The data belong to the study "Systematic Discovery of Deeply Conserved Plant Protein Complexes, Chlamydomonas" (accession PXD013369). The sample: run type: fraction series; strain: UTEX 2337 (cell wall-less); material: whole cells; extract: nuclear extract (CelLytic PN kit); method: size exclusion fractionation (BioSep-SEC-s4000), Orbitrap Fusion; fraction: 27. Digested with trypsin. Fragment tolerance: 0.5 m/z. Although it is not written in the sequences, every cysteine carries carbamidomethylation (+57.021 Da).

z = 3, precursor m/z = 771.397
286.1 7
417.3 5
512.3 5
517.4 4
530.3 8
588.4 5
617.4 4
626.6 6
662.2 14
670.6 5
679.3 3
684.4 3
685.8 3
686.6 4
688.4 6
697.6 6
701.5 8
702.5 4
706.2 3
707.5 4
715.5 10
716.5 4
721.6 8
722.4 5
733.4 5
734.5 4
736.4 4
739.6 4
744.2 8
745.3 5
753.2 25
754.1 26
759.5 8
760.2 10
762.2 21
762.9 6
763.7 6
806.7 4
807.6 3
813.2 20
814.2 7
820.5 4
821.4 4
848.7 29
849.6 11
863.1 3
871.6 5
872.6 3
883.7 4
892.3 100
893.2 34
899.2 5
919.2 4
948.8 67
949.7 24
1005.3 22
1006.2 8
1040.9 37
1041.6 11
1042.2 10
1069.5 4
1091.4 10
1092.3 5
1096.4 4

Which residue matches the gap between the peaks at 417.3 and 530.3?
A difference of 113.0 is observed; it matches leucine or isoleucine (L/I), residue mass 113.1.

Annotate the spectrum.
417.3 is b4+; 512.3 is b5-H2O+; 517.4 is y4+; 530.3 is b5+; 588.4 is y5+; 617.4 is b6+; 626.6 is y12++; 662.2 is y13++; 697.6 is y14++; 701.5 is y6+; 702.5 is y6+ isotope; 762.2 is b16-H2O++; 806.7 is b17++; 813.2 is y16++; 848.7 is y17++; 863.1 is b18++; 871.6 is y8+; 872.6 is y8+ isotope; 892.3 is y18++; 948.8 is y19++; 1005.3 is y20++; 1040.9 is y21++; 1091.4 is y22++

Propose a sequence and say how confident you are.
MTALLSACAAAGHGEVALAELQK
Estimated probability: 99%

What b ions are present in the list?
b4, b5, b6, b17 and b18.

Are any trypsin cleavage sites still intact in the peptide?
No.

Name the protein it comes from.
Uncharacterized protein (CHLRE_09g417200v5, A8J538), residues 307 to 329.

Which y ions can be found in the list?
y4, y5, y6, y8, y12, y13, y14, y16, y17, y18, y19, y20, y21 and y22.